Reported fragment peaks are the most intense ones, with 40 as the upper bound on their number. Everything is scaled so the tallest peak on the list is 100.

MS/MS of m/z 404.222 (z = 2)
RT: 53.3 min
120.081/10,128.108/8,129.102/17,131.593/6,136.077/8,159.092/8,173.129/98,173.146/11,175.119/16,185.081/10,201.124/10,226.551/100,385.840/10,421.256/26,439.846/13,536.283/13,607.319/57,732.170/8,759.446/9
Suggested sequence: SIADVFR (95%)
Modified residues: none
Calculated monoisotopic mass: 806.4287 Da
Intensity explained: 53%
Bond coverage: 4 of 6
Observed mass: 806.429 Da
Assignments:
120.081/10 [imm(F)],128.108/8 [?],129.102/17 [?],131.593/6 [?],136.077/8 [?],159.092/8 [?],173.129/98 [a(2)],173.146/11 [?],175.119/16 [y(1)],185.081/10 [?],201.124/10 [b(2)],226.551/100 [?],385.840/10 [?],421.256/26 [y(3)],439.846/13 [?],536.283/13 [y(4)],607.319/57 [y(5)],732.170/8 [?],759.446/9 [?]

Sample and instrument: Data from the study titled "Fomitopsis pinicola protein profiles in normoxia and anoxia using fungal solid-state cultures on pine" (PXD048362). The sample was prepared from Fomitopsis pinicola. The digestion used trypsin. The peptides were measured on Orbitrap Exploris 480.